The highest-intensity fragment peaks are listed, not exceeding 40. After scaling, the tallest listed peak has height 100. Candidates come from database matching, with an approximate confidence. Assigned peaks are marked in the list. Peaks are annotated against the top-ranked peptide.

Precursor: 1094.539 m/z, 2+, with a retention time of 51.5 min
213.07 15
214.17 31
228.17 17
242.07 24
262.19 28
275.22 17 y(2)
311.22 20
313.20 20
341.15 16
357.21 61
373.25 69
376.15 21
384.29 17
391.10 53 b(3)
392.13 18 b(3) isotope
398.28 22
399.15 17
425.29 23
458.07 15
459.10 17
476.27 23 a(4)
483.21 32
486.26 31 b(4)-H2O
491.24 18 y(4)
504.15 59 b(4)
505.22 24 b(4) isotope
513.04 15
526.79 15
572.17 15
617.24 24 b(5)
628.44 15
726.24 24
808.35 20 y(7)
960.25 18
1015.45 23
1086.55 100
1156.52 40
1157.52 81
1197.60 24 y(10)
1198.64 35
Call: EFNLILTC[+57.0215]PYESMVTDKK, probability 0.90
PTMs: carbamidomethylation on C8; Elemental formula: C97H154N22O31S2; Share of listed intensity explained: 27%; Bond coverage: 7 of 17; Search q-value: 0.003; Protein's organism: Bacillus subtilis; Precursor neutral mass: 2187.063 Da; Order not shown by the fragments: E1-N3, L6-C8, P9-E11, S12-V14, T15-D16

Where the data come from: The sample was prepared from Bacillus subtilis subsp. subtilis NCIB 3610 = ATCC 6051 = DSM 10. Recorded for this sample: strain: NCIB 3610; material: pellicle biofilm cells; time: 32 h. Proteins were proteolysed with trypsin. Fragment ions were generated by HCD. The fragment scans are low resolution (about ±0.5 m/z).